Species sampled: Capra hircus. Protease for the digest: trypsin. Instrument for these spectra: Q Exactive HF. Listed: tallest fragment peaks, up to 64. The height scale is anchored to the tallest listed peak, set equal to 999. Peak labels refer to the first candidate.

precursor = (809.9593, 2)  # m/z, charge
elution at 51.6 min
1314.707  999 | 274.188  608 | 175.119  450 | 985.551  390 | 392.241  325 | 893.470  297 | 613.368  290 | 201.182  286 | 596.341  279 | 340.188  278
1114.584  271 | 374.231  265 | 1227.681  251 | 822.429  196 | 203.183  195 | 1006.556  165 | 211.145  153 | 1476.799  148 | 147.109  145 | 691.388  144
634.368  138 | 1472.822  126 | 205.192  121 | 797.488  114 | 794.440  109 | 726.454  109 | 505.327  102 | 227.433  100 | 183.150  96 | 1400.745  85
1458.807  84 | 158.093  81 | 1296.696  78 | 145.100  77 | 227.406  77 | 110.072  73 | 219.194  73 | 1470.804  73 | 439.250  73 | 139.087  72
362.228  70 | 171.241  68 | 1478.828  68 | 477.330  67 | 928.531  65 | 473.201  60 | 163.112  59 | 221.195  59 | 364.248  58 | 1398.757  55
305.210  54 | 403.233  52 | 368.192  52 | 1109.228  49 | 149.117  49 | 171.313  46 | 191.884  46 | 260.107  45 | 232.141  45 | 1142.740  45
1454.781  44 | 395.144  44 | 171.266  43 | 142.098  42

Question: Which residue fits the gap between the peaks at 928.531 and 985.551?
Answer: Peak-to-peak difference 57.020; matches glycine (G), residue mass 57.021.

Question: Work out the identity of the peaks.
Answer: {"158.093": "y1-17", "175.119": "y1", "183.150": "internal LP-28", "211.145": "internal LP", "260.107": "internal GMA", "274.188": "y2", "340.188": "internal PLE", "364.248": "a1", "392.241": "b1", "403.233": "y3", "477.330": "a2", "505.327": "b2", "596.341": "y5-17", "613.368": "y5", "634.368": "b3", "691.388": "b4", "726.454": "y6", "794.440": "a5", "797.488": "y7", "822.429": "b5", "893.470": "b6", "928.531": "y8", "985.551": "y9", "1006.556": "b7", "1114.584": "y10", "1227.681": "y11"}

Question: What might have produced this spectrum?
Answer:
- [+304.2054]-SLEGMALPLEVR (0.99)

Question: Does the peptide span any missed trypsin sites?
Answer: No, none.